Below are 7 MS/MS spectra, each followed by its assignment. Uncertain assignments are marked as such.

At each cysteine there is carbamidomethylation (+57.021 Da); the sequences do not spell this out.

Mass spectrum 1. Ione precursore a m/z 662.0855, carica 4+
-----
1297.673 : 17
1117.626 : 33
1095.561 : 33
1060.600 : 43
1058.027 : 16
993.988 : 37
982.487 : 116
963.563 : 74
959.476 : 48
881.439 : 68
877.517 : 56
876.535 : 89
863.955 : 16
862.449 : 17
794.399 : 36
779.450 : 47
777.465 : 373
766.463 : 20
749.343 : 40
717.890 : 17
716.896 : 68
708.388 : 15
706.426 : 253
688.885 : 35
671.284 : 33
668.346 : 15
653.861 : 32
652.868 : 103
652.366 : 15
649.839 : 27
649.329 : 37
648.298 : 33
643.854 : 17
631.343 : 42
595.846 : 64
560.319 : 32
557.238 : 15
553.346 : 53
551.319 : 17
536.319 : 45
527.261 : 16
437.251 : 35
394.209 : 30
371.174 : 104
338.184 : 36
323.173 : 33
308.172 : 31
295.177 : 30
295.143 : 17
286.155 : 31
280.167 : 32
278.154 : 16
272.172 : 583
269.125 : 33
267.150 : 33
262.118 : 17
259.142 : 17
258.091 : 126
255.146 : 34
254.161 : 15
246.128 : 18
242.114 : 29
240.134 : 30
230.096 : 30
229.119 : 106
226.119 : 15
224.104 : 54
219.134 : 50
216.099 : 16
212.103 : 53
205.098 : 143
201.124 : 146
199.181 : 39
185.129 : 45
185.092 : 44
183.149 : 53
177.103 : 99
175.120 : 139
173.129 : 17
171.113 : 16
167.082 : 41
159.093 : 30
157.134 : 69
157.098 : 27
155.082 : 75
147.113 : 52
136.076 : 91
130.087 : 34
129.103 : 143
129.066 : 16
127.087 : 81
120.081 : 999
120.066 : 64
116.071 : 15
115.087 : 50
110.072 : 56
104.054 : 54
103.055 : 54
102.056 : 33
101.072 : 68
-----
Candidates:
1. VWKDHFVASLNPGFSPLTSSSDPR at M+1	more likely than not, 75%
Peak annotations: 120.081 (immonium F); 272.172 (y2); 175.120 (y1); 110.072 (immonium H); 959.476 (y9); 749.343 (y7); 649.329 (b11^2+); 255.146 (y2-NH3); 269.125 (NPG internal); 648.298 (y6); 286.155 (b2); 159.093 (immonium W); 1297.673 (b11); 527.261 (b9-NH3^2+); 254.161 (y2-H2O)

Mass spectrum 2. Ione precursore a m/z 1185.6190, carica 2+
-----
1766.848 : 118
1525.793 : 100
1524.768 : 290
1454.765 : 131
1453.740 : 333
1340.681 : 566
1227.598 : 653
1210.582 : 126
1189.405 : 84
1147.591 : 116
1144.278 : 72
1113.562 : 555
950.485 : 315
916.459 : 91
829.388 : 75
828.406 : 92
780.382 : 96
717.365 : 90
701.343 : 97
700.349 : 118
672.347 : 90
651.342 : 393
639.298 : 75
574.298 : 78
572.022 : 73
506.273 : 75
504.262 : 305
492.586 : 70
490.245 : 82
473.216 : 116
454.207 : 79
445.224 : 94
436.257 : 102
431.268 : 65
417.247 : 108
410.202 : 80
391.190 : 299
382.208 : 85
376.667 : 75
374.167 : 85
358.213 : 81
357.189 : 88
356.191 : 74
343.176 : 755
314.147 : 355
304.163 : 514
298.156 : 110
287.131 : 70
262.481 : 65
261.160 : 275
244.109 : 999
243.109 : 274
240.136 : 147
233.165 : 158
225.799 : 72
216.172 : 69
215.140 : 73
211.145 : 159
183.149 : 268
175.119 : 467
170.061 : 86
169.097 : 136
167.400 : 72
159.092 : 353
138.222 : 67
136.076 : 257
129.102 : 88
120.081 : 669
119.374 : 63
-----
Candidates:
1. WGVFLNQAIINYGLEFLSER at M+1	almost certain, 98%
Peak annotations: 244.109 (b2); 343.176 (b3); 120.081 (immonium F); 1227.598 (y10); 1340.681 (y11); 1113.562 (y9); 304.163 (y2); 175.119 (y1); 651.342 (y5); 314.147 (NQA internal); 159.092 (immonium W); 1453.740 (y12); 950.485 (y8); 391.190 (y3); 261.160 (FL internal); 243.109 (NQ internal); 136.076 (immonium Y); 233.165 (FL-CO internal); 1210.582 (y10-NH3); 700.349 (b6-NH3); 417.247 (GVFL internal); 780.382 (y6); 828.406 (b7-NH3); 916.459 (b8); 717.365 (b6); 374.167 (y3-NH3); 490.245 (b4); 356.191 (LNQ internal); 287.131 (y2-NH3)

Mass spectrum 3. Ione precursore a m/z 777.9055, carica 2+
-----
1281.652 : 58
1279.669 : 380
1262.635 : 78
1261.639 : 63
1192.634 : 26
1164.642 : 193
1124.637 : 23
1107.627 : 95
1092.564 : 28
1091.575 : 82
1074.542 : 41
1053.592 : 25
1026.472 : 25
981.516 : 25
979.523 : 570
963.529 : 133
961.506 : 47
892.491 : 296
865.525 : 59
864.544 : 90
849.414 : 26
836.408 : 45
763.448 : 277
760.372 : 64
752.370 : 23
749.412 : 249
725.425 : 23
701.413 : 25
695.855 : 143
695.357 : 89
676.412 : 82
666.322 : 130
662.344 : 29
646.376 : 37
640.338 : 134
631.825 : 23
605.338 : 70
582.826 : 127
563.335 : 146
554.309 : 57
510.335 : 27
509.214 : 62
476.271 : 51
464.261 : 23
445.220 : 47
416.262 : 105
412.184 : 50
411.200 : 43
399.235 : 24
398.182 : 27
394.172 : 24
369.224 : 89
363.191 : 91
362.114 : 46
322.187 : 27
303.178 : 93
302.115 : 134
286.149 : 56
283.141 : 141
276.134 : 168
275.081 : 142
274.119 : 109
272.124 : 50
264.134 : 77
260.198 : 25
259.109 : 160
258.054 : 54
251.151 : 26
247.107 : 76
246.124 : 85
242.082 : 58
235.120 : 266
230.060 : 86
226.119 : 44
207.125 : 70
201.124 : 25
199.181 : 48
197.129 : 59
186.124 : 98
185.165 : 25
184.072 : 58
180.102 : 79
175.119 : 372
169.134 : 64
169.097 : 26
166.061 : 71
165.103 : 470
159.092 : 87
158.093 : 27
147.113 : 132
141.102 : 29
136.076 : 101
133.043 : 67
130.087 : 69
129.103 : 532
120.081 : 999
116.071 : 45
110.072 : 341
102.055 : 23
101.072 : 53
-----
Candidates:
1. FQN(+0.98)GKSESLFLQR	highly likely, 90%
Peak annotations: 120.081 (immonium F); 979.523 (y8); 1279.669 (y11); 175.119 (y1); 892.491 (y7); 763.448 (y6); 1164.642 (y10); 276.134 (b2); 259.109 (b2-NH3); 563.335 (y4); 695.855 (y12-NH3^2+); 640.338 (y11^2+); 582.826 (y10^2+); 416.262 (y3); 186.124 (GK internal); 1107.627 (y9); 303.178 (y2); 695.357 (y12-H2O^2+); 676.412 (y5); 1262.635 (y11-NH3); 554.309 (y9^2+); 286.149 (y2-NH3); 101.072 (immonium Q); 961.506 (y8-H2O); 158.093 (y1-NH3); 201.124 (SL internal); 399.235 (y3-NH3); 631.825 (y11-NH3^2+); 102.055 (immonium E)

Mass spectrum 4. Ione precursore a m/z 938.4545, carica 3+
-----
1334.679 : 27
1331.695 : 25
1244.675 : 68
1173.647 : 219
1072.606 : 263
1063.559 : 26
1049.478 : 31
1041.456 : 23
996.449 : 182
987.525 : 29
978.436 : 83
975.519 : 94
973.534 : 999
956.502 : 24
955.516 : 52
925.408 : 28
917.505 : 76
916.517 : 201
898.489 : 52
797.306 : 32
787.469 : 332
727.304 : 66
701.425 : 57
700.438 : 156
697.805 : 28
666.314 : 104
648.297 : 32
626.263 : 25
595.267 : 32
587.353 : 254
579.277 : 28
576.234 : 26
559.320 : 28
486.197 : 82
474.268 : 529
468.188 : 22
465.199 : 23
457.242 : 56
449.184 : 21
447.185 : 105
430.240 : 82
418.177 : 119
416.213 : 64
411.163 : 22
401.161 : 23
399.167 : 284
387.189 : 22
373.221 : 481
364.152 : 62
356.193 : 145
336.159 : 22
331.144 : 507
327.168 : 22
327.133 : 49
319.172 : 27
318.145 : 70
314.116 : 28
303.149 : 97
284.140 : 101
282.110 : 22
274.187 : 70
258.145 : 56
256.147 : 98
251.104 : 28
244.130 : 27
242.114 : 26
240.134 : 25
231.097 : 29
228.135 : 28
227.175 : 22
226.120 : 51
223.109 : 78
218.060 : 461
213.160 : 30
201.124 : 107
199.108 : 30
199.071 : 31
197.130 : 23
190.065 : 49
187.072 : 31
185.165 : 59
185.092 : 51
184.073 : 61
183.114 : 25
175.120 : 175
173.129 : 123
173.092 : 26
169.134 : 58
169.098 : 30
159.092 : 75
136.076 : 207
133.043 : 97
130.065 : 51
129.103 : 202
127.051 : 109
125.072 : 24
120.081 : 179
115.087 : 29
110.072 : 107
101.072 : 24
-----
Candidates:
1. CGLSYTDKAPWDSSATVGESLLTPTR at M+1	almost certain, 99%
Peak annotations: 973.534 (y9); 474.268 (y4); 331.144 (b3); 373.221 (y3); 218.060 (b2); 787.469 (y7); 399.167 (PWD internal); 1072.606 (y10); 587.353 (y5); 1173.647 (y11); 136.076 (immonium Y); 916.517 (y8); 996.449 (b9); 175.120 (y1); 700.438 (y6); 356.193 (y3-NH3); 173.129 (LS-CO internal); 418.177 (b4); 201.124 (LS internal); 284.140 (PW internal); 256.147 (PW-CO internal); 133.043 (a1); 303.149 (a3); 978.436 (b9-H2O); 486.197 (PWDS internal); 223.109 (SY-CO internal); 159.092 (immonium W); 1244.675 (y12); 416.213 (TDKA internal); 258.145 (GLS internal); 457.242 (y4-NH3); 955.516 (y9-H2O); 190.065 (a2); 187.072 (GE internal); 169.098 (AP internal); 199.108 (TP internal); 925.408 (b8); 697.805 (b12^2+); 251.104 (SY internal); 244.130 (DK internal); 173.092 (AT internal); 240.134 (GLS-H2O internal); 183.114 (LS-H2O internal); 956.502 (y9-NH3); 387.189 (TVGE internal); 227.175 (LL internal)

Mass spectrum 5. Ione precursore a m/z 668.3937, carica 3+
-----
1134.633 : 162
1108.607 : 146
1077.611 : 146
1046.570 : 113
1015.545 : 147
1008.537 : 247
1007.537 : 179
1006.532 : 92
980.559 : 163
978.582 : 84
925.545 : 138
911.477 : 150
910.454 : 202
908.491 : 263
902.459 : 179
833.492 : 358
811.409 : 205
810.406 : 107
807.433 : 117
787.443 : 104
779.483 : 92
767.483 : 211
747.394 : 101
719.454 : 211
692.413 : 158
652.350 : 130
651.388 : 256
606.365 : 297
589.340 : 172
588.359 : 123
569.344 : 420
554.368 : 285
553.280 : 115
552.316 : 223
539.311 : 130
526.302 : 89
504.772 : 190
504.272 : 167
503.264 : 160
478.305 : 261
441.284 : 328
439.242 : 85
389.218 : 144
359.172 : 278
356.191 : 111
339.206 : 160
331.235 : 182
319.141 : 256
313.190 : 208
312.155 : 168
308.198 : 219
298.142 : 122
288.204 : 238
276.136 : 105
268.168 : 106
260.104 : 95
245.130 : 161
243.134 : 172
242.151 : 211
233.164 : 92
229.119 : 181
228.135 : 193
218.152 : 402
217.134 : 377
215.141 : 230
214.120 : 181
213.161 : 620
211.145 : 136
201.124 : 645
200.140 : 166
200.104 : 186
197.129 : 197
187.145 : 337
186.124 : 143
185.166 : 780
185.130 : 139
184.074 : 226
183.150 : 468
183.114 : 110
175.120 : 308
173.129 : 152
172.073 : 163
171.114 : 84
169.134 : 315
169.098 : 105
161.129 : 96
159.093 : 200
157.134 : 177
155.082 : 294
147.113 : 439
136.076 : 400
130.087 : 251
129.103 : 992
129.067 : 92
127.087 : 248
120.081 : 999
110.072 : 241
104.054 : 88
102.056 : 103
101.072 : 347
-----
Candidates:
1. KIGAALNVTGPFNIQFIAK at M+1	almost certain, 99%
Peak annotations: 120.081 (immonium F); 129.103 (y1-H2O); 201.124 (y2-NH3); 147.113 (y1); 218.152 (y2); 833.492 (y7); 101.072 (immonium Q); 441.284 (b5); 606.365 (y5); 554.368 (b6); 359.172 (PFN internal); 478.305 (y4); 651.388 (b7-NH3); 130.087 (y1-NH3); 719.454 (y6); 767.483 (b8); 242.151 (IGA internal); 313.190 (IGAA internal); 200.104 (GAA internal); 331.235 (y3); 589.340 (y5-NH3); 504.272 (FNIQ internal isotope); 200.140 (y2-H2O); 980.559 (y8); 1134.633 (y10); 503.264 (FNIQ internal); 1077.611 (y9); 389.218 (IQF internal); 925.545 (b10); 539.311 (y9^2+)

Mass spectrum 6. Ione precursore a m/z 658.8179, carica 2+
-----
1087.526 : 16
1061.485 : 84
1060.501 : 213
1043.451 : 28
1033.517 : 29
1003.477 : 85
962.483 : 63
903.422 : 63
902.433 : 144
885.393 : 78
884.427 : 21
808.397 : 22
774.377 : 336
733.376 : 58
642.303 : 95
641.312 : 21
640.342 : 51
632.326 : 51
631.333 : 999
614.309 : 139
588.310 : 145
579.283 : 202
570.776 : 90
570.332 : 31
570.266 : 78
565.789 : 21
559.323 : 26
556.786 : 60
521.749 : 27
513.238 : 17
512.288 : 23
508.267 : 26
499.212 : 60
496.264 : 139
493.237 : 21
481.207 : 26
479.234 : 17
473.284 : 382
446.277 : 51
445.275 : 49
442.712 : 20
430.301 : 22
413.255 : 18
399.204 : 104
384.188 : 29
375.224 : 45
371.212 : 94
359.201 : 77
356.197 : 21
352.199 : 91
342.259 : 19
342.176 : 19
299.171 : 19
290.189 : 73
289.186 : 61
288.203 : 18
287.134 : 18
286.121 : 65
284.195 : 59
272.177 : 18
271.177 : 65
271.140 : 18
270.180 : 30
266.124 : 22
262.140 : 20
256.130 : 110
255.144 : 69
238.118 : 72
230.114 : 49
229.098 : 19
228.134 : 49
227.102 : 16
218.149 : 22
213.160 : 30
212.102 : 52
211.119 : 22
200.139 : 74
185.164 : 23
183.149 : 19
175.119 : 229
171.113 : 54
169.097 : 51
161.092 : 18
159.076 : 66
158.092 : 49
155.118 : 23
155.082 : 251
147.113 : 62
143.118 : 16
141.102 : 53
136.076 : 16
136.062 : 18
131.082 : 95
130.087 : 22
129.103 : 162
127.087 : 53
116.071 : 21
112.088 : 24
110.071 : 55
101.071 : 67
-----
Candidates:
1. SAPGTQDADGGALR at M+1	almost certain, 99%
Peak annotations: 473.284 (y5); 774.377 (y8); 175.119 (y1); 1060.501 (y11); 579.283 (y12^2+); 588.310 (y6); 902.433 (y9); 256.130 (b3); 131.082 (a2); 1003.477 (y10); 238.118 (b3-H2O); 101.071 (immonium Q); 159.076 (b2); 271.177 (y2-NH3); 499.212 (PGTQD internal); 228.134 (a3); 158.092 (y1-NH3); 384.188 (PGTQ internal); 521.749 (y11-H2O^2+); 112.088 (immonium R-NH3); 884.427 (y9-H2O); 493.237 (y10-H2O^2+); 442.712 (y9-H2O^2+); 299.171 (GGAL internal); 287.134 (GTQ internal); 288.203 (y2)

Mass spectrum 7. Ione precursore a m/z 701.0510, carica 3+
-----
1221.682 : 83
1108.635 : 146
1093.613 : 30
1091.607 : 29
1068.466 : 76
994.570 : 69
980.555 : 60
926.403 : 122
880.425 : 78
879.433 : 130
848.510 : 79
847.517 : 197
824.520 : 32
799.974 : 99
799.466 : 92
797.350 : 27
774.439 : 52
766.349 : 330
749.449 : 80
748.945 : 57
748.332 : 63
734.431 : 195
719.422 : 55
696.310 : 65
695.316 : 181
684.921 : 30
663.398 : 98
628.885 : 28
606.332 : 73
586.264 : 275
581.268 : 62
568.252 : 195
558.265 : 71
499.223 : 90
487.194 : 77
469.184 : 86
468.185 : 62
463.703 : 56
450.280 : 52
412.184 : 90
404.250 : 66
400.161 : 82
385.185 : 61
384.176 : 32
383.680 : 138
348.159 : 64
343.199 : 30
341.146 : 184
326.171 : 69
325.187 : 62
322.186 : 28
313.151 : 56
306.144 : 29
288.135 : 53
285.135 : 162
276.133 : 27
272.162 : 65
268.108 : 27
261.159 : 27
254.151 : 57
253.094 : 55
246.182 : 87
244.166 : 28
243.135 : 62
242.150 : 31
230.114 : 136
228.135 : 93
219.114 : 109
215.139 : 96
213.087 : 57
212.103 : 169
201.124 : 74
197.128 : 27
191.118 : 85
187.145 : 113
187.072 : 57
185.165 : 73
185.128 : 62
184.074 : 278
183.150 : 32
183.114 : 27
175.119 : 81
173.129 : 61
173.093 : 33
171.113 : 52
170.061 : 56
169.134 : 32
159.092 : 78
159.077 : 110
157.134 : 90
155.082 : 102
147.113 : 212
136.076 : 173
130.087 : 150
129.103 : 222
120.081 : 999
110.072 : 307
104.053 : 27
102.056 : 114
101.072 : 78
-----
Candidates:
1. HENSINAILNFLANVFRK at M+1	almost certain, 99%
Peak annotations: 120.081 (immonium F); 766.349 (b7); 110.072 (immonium H); 129.103 (y1-H2O); 147.113 (y1); 847.517 (y7); 734.431 (y6); 695.316 (b6); 130.087 (y1-NH3); 1108.635 (y9); 383.680 (b7^2+); 879.433 (b8); 102.056 (immonium E); 663.398 (y5); 348.159 (b6^2+); 748.332 (b7-H2O); 468.185 (b4); 581.268 (b5); 450.280 (y3); 1091.607 (y9-NH3)

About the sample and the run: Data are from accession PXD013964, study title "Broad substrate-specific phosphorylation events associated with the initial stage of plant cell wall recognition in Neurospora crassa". The sample was prepared from Neurospora crassa. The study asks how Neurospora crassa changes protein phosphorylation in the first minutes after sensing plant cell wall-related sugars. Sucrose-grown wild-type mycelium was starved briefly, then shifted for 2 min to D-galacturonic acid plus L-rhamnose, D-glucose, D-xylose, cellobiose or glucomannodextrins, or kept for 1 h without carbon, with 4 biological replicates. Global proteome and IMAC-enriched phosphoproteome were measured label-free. Recorded for this sample: strain: FGSC 2489; genotype: wild type; medium: Vogel's salts, pre-grown on 2% sucrose; treatment: cellobiose; dose: 0.5%; time: 2 minute. Proteolysis was carried out with trypsin. Spectrometer: Q Exactive.